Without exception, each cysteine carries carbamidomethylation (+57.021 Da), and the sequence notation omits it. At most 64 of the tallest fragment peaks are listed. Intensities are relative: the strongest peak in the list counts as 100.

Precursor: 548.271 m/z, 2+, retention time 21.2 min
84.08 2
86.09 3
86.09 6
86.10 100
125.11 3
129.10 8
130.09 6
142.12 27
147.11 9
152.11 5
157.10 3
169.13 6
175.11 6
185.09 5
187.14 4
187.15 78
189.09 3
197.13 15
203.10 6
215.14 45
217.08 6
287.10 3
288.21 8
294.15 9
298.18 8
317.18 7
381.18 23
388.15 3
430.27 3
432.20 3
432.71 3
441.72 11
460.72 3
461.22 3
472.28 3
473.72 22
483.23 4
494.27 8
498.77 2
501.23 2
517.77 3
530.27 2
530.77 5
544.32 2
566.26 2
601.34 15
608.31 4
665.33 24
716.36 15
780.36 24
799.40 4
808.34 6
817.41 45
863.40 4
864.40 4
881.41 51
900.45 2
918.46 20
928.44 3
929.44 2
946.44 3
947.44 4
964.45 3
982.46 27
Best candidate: ITTDGNLSM(ox)K [almost certain, 99%]
PTMs: oxidation on M9
Backbone bonds with an ion: 9 of 9
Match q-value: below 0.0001
Peak annotations: 84.08 [imm(K-NH3)] | 86.10 [imm(L/I)] | 129.10 [y(1)-H2O] | 130.09 [y(1)-NH3] | 147.11 [y(1)] | 175.11 [int. TT-CO] | 185.09 [int. TT-H2O] | 187.15 [a(2)] | 189.09 [int. TD-CO] | 197.13 [b(2)-H2O] | 203.10 [int. TT] | 215.14 [b(2)] | 217.08 [int. TD] | 287.10 [int. DGN] | 294.15 [y(2)] | 298.18 [b(3)-H2O] | 317.18 [y(3)-CH4SO] | 381.18 [y(3)] | 388.15 [int. TDGN] | 430.27 [y(4)-CH4SO] | 432.20 [y(8)-H2O++] | 494.27 [y(4)] | 544.32 [y(5)-CH4SO] | 601.34 [y(6)-CH4SO] | 608.31 [y(5)] | 665.33 [y(6)] | 716.36 [y(7)-CH4SO] | 780.36 [y(7)] | 817.41 [y(8)-CH4SO] | 863.40 [y(8)-H2O] | 864.40 [y(8)-H2O M+1] | 881.41 [y(8)] | 918.46 [y(9)-CH4SO] | 964.45 [y(9)-H2O] | 982.46 [y(9)]

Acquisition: The material is from Prevotella intermedia ATCC 25611 = DSM 20706. Recorded for this sample: strain: ATCC 25611. Protein cleavage by trypsin. MS instrument: Orbitrap Fusion Lumos.